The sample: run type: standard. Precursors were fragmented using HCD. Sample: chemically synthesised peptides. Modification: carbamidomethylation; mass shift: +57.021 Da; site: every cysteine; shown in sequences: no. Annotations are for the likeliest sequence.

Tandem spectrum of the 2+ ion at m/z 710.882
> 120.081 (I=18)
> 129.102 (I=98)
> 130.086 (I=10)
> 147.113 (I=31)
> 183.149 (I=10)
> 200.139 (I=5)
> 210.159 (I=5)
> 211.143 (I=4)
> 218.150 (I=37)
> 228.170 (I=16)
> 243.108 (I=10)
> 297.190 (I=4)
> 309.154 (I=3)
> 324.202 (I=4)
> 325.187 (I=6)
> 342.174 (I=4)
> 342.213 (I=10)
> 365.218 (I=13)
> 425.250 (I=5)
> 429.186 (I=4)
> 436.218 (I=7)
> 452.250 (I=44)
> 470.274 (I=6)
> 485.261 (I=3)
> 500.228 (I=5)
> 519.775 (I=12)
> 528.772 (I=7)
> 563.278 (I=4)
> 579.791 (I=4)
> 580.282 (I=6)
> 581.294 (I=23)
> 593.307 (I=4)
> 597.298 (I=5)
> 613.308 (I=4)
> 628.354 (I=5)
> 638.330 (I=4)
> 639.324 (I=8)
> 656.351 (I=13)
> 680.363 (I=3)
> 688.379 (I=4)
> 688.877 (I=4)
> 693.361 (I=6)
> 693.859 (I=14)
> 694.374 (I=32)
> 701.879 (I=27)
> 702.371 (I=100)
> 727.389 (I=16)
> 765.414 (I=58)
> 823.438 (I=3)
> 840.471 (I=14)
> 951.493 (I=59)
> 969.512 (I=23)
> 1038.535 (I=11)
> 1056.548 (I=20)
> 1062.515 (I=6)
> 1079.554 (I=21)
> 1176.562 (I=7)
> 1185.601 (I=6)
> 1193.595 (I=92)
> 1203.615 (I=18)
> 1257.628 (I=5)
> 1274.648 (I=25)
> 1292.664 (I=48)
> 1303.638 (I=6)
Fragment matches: 120.081 (F immonium) | 129.102 (y1-H2O+) | 130.086 (y1-NH3+) | 147.113 (y1+) | 200.139 (y2-H2O+) | 210.159 (b2-H2O+) | 211.143 (b2-NH3+) | 218.150 (y2+) | 228.170 (b2+) | 243.108 (NQ internal) | 324.202 (b3-H2O+) | 325.187 (b3-NH3+) | 342.213 (b3+) | 365.218 (y3+) | 429.186 (NQW internal) | 452.250 (y4+) | 470.274 (b4+) | 485.261 (b8++) | 500.228 (NQWA internal) | 519.775 (b9-H2O++) | 528.772 (b9++) | 563.278 (y5-H2O+) | 581.294 (y5+) | 593.307 (b10-H2O++) | 597.298 (y10++) | 628.354 (a5+) | 639.324 (b5-NH3+) | 656.351 (b5+) | 694.374 (y6+) | 701.879 (p-H2O++) | 702.371 (p-NH3++) | 727.389 (b6+) | 765.414 (y7+) | 823.438 (b7-NH3+) | 840.471 (b7+) | 951.493 (y8+) | 969.512 (b8+) | 1038.535 (b9-H2O+) | 1056.548 (b9+) | 1079.554 (y9+) | 1176.562 (y10-NH3+) | 1185.601 (b10-H2O+) | 1193.595 (y10+) | 1203.615 (b10+) | 1257.628 (b11-NH3+) | 1274.648 (b11+) | 1292.664 (y11+)
Best match: KVNQWALESFAK - 0.99
PTMs: none
Bond coverage: 11 of 11
Neutral mass: 1419.749 Da
Order taken from the database: none